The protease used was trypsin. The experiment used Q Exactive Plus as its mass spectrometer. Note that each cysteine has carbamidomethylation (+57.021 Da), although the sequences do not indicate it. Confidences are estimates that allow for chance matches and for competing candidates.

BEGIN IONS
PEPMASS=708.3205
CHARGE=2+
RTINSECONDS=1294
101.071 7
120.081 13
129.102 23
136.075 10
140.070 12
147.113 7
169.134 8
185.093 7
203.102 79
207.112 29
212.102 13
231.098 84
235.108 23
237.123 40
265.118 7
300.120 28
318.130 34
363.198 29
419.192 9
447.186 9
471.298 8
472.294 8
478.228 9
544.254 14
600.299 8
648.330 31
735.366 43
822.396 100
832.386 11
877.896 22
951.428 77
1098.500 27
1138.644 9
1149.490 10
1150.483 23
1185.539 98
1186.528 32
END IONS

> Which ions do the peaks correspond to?
363.198	y3
478.228	y4
648.330	y6
735.366	y7
822.396	y8
951.428	y9
1098.500	y10
1185.539	y11
231.098	b2
318.130	b3
300.120	b3-H2O
447.186	b4-H2O
203.102	a2
207.112	int(SF-CO)
235.108	int(SF)
120.081	Imm-F

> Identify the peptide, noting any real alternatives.
TESFESSGLDTSR - 0.99